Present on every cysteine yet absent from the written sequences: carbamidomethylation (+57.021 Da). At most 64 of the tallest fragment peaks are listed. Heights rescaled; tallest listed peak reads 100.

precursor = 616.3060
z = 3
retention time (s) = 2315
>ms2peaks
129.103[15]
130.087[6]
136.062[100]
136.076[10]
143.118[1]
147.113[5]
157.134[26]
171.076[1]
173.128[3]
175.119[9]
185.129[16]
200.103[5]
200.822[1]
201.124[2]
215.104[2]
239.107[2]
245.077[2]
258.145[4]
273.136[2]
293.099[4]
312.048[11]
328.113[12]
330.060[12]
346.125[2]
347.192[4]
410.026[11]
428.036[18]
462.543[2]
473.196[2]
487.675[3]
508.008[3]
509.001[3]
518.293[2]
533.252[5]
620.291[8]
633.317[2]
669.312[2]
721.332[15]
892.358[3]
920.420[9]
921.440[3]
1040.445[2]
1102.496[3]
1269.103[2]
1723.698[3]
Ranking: {"ALVDETVAQAQTSGEAEK": "90%"}
Elemental formula: C76H127N21O32; Monoisotopic mass: 1845.8956 Da; Explained intensity: 36%; Bond coverage: 7 of 17; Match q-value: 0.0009; Precursor neutral mass: 1845.896 Da
Matched peaks: 147.113 y1, 347.192 y3, 533.252 y5, 620.291 y6, 721.332 y7, 920.420 y9, 185.129 b2, 129.103 y1-18, 130.087 y1-17, 258.145 y2-18, 1102.496 y11-17, 157.134 a2, 328.113 internal-DET-18, 346.125 internal-DET

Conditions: The protease used was trypsin.